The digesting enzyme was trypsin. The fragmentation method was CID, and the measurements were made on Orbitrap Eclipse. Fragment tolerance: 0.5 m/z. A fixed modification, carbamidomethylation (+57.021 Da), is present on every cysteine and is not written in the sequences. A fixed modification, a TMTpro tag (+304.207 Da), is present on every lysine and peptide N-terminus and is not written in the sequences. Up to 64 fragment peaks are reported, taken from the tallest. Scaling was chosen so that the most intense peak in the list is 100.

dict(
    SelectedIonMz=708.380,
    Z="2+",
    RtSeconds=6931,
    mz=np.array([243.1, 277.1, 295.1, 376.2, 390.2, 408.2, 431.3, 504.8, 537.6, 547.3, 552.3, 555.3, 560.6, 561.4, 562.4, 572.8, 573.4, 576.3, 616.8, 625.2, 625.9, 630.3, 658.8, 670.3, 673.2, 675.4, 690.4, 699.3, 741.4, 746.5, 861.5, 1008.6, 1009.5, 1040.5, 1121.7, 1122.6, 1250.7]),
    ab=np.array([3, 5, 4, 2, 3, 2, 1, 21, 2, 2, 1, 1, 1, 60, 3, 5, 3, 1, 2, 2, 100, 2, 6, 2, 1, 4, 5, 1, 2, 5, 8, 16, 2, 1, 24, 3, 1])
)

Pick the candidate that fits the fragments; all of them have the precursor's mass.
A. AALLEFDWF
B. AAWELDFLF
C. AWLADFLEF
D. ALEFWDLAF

(C)

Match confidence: confident
Fragment assignments: [(1121.7, "b7"), (1008.6, "b6"), (861.5, "b5"), (746.5, "b4"), (277.1, "y2-H2O"), (295.1, "y2"), (675.4, "b3"), (1122.6, "b7 13C"), (390.2, "y3-H2O"), (562.4, "b2"), (670.3, "y5"), (1009.5, "b6 13C"), (408.2, "y3"), (376.2, "b1"), (1250.7, "b8")]